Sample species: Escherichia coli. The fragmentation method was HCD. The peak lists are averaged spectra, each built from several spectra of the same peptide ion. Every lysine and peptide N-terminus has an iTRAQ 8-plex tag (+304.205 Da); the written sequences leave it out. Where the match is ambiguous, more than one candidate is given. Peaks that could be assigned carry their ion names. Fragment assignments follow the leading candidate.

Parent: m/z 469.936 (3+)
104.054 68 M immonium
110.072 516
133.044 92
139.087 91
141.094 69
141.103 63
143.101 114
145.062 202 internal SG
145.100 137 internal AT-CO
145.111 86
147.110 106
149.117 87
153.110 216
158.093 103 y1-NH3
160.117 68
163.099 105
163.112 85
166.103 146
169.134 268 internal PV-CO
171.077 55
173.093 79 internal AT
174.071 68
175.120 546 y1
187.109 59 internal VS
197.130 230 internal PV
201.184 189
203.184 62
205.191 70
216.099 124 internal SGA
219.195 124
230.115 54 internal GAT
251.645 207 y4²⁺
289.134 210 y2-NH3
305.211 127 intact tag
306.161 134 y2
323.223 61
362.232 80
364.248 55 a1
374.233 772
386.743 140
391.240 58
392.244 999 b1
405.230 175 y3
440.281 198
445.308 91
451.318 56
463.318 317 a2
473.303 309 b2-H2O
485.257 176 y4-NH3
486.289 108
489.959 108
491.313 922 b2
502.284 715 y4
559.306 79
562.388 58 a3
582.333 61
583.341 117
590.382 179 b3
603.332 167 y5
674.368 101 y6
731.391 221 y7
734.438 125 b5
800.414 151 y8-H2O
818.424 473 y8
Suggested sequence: SVVSGATPVMR
Estimated confidence: 99%
Modifications: only the fixed ones
Monoisotopic mass: 1406.7858 Da
Intensity explained: 64%
Backbone bonds with an ion: 10 of 10
Protein match: Methionine--tRNA ligase (metG, P00959)
Protein positions: 176-186
Stretches of unproven order: none